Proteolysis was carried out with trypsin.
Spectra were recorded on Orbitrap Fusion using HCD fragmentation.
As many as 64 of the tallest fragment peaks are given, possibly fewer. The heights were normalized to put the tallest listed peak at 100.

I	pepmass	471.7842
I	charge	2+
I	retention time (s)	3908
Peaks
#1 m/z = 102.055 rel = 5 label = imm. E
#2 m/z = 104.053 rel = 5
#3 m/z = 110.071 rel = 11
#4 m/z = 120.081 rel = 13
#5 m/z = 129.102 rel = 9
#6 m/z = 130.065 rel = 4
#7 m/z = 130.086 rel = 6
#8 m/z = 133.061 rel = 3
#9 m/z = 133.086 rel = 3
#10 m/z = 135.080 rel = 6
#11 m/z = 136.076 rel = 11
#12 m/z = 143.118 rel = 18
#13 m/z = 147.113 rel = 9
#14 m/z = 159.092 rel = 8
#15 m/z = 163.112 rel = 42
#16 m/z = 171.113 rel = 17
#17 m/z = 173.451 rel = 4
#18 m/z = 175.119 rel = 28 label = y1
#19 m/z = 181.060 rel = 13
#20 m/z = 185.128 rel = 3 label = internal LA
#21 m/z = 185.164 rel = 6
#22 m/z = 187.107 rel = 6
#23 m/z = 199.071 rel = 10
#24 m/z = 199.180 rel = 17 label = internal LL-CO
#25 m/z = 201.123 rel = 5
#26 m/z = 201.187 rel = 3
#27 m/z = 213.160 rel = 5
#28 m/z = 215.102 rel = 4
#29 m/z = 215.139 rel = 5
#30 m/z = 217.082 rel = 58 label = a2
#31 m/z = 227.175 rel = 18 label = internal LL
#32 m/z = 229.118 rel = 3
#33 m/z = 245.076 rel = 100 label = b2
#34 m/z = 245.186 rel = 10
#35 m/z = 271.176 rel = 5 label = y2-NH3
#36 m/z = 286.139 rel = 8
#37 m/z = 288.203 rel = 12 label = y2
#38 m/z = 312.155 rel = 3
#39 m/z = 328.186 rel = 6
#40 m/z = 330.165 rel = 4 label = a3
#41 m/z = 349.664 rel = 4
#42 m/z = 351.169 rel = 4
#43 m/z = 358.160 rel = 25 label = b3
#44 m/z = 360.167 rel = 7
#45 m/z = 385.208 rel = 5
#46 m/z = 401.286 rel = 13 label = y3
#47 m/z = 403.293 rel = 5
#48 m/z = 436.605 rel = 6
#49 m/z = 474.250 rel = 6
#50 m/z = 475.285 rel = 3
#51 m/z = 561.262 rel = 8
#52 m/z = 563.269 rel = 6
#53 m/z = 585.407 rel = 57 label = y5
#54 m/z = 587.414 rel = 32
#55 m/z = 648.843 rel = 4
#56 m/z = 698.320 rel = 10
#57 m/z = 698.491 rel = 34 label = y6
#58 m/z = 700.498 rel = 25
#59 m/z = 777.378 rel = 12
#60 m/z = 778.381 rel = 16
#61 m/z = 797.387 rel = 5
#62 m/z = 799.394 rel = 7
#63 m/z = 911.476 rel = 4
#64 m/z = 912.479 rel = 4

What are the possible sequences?
1. DELLALIR: probable, 95%

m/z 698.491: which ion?
The peak at m/z 698.491 is y6: the last 6 residues (LLALIR), charge 1+.

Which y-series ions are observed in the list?
y1, y2, y3, y5 and y6.

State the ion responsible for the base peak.
The signal at m/z 245.076 is annotated b2: the first 2 residues (DE), charge 1+.

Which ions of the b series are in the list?
b2 and b3.